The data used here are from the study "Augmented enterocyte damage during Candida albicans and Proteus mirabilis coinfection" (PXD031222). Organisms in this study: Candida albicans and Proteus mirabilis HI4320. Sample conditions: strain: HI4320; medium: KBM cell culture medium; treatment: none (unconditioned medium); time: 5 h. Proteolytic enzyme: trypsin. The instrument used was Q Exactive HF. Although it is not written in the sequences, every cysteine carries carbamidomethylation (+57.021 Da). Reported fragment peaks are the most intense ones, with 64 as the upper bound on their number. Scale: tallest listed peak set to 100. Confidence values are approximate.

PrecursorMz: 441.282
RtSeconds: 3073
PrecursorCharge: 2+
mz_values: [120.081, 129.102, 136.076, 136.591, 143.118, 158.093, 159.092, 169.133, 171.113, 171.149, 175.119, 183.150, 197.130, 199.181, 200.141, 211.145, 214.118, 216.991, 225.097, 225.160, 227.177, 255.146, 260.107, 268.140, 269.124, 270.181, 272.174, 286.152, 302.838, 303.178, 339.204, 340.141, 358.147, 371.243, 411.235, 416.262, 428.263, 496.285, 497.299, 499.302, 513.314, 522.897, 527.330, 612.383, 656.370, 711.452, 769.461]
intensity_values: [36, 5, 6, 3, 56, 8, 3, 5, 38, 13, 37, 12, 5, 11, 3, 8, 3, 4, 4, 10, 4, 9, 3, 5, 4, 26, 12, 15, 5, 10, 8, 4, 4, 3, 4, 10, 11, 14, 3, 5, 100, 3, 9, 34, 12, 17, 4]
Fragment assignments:
m/z 175.119: y1 +R
m/z 303.178: y2 +Q
m/z 416.262: y3 +I
m/z 513.314: y4 +P
m/z 612.383: y5 +V
m/z 711.452: y6 +V
m/z 171.113: b2 +GL
m/z 270.181: b3 +V
m/z 158.093: y1-NH3
m/z 286.152: y2-NH3
m/z 496.285: y4-NH3
m/z 143.118: a2
m/z 169.133: internal VP-CO
m/z 183.150: internal PI-CO
m/z 197.130: internal VP
m/z 211.145: internal PI
m/z 339.204: internal PIQ
Top candidate: GLVVPIQR (confidence 0.99)
Modified residues: none
Elemental formula: C40H72N12O10
Calculated monoisotopic mass: 880.5494 Da
Backbone bonds with an ion: 6 of 7
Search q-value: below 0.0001
Protein: Dipeptidase E (pepE, B4EWD8)
Residues: 101-108
Neutral mass: 880.549 Da
Further peaks fit a co-eluting peptide: ILEVPVGR [z=2] - b2 227.177, y4 428.263, y5 527.330, y6 656.370, y7 769.461